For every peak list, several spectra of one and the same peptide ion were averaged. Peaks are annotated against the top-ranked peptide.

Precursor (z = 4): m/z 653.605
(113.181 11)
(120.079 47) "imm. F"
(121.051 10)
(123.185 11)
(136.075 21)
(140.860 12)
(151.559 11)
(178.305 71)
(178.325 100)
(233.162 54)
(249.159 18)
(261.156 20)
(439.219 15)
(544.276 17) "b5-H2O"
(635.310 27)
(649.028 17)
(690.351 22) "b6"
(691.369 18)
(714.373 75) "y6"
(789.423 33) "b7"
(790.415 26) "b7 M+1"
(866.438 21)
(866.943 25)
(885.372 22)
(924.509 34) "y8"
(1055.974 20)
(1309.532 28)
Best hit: HPVVEQVLNEPFIANPLNLSPQR
Posterior probability: 60%

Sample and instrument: Sample source (organism): Escherichia coli. Ions fragmented via HCD.